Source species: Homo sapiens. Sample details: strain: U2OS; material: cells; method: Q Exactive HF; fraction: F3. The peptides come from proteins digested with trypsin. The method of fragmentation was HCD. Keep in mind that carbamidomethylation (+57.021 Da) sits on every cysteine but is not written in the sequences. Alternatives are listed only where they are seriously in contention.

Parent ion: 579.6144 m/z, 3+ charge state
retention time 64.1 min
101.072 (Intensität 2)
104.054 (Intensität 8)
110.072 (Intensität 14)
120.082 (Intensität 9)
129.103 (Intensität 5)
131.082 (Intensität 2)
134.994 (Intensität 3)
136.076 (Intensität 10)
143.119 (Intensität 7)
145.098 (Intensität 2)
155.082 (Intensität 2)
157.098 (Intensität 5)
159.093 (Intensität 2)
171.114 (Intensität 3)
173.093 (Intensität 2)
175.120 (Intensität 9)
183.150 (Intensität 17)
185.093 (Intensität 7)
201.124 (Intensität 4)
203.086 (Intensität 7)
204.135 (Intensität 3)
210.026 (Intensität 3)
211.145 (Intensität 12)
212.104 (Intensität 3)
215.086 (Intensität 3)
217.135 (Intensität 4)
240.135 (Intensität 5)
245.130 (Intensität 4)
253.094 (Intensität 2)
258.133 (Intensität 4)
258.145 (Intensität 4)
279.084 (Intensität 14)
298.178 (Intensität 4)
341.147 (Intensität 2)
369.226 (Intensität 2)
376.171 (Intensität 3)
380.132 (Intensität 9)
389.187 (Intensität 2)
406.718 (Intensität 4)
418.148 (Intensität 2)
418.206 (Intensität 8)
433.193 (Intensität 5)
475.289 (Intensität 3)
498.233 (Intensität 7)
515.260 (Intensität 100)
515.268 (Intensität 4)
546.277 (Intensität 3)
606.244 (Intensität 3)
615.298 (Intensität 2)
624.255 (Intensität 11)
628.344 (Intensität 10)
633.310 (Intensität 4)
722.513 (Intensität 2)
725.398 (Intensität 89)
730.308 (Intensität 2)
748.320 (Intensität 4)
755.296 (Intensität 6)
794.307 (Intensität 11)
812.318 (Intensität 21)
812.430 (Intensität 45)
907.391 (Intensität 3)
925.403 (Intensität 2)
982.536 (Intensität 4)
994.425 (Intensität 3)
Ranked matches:
1) M[+15.9949]MTPFMGISPLPGGER [more likely than not, 75%]
2) MM[+15.9949]TPFMGISPLPGGER [less likely, 25%]
These differ only in where the modification sits.
Source protein: Autism susceptibility gene 2 protein (AUTS2, Q8WXX7)
Protein's organism: Homo sapiens
Neutral mass: 1735.821 Da
Peak assignments under the best match: y1 at 175.12, y4 at 418.21, y5 at 515.26, y5²⁺ at 258.13, y6 at 628.34, y7 at 725.40, y8 at 812.43, y8²⁺ at 406.72, y10 at 982.54, b2 at 279.08, b3 at 380.13, b5 at 624.26, b6 at 755.30, b7 at 812.32, b8 at 925.40, y5-NH3 at 498.23, b2-CH4SO at 215.09, b5-H2O at 606.24, b7-CH4SO at 748.32, b7-H2O at 794.31, b8-H2O at 907.39, b9-H2O at 994.43, int. GI-CO at 143.12, int. PG at 155.08, int. SP-CO at 157.10, int. GI at 171.11, int. PL-CO at 183.15, int. SP at 185.09, int. IS at 201.12, int. PL at 211.15, int. PGG at 212.10, int. PF-CO at 217.14, int. GIS-H2O at 240.14, int. PF at 245.13, int. GIS at 258.15, int. ISP at 298.18, int. PGGE at 341.15, int. PFM at 376.17, int. MGIS at 389.19, int. PFMG at 433.19, int. PFMGI at 546.28, int. PFMGIS at 633.31, immonium M at 104.05, immonium F at 120.08